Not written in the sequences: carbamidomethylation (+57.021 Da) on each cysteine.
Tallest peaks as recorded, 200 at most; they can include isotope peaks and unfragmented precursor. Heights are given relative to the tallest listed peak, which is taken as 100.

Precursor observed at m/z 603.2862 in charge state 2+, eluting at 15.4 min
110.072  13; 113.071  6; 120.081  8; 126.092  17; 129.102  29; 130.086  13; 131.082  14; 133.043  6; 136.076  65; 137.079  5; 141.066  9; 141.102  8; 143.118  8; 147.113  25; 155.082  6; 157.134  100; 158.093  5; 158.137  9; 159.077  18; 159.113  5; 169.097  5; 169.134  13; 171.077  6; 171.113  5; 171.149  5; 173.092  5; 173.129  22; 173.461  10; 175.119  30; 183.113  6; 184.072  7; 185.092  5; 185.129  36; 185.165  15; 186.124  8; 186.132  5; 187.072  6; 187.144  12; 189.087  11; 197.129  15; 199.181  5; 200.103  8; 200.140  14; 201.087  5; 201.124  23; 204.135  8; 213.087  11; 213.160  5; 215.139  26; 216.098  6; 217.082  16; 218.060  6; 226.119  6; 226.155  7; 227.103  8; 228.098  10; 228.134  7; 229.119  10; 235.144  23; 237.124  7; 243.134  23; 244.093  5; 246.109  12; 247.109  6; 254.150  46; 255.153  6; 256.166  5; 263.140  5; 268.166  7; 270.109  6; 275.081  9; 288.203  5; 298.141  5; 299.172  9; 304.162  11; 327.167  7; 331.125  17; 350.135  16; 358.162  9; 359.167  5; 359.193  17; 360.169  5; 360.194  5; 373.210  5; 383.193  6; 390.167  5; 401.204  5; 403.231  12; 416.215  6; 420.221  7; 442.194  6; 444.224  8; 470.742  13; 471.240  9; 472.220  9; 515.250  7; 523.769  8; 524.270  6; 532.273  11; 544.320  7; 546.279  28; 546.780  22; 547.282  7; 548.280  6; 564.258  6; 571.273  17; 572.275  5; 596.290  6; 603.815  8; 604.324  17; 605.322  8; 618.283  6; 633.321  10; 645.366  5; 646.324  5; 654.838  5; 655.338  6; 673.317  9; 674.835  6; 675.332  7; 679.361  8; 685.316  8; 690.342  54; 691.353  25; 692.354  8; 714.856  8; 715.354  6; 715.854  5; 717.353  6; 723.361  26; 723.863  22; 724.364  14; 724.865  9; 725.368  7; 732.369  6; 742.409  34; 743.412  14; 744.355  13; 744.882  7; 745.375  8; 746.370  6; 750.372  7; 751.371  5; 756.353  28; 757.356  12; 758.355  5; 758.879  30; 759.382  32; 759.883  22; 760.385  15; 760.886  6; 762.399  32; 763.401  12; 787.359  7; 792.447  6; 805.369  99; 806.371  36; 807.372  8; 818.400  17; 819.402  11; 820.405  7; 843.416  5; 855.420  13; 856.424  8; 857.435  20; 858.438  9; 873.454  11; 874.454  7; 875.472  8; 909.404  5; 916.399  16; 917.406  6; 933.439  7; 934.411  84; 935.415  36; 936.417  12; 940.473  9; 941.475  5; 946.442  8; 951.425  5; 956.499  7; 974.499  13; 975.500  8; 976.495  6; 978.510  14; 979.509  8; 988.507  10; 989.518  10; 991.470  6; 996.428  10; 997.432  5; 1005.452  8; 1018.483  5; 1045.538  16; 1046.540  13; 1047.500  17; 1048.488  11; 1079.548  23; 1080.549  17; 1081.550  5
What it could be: {"GTLEDGTEVER": "99%"}
Modifications: none
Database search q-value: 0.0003
Observed mass: 1204.558 Da
Order not fixed by the main ion series: G1-T2
Peak identities:
* 175.119 = y1
* 304.162 = y2
* 403.231 = y3
* 532.273 = y4
* 633.321 = y5
* 690.342 = y6
* 805.369 = y7
* 934.411 = y8
* 1047.500 = y9
* 159.077 = b2
* 401.204 = b4
* 158.093 = y1-NH3
* 515.250 = y4-NH3
* 673.317 = y6-NH3
* 787.359 = y7-H2O
* 916.399 = y8-H2O
* 141.066 = b2-H2O
* 254.150 = b3-H2O
* 383.193 = b4-H2O
* 131.082 = a2
* 373.210 = a4
* 358.162 = internal LED
* 255.153 = b3-H2O M+1
* 359.167 = internal LED M+1
* 806.371 = y7 M+1
* 807.372 = y7 M+2
* 917.406 = y8-H2O M+1
* 935.415 = y8 M+1
* 936.417 = y8 M+2

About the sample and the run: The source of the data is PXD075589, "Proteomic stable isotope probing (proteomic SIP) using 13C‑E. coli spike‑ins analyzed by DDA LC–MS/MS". Sample conditions: organism: mouse gut microbiome with Escherichia coli spike-in; material: feces peptides spiked with E. coli peptides; treatment: 13C-labeled E. coli peptide spike-in; dose: 2 atom% 13C. Protein digestion was performed with trypsin. Data were collected with HCD fragmentation on Orbitrap Fusion.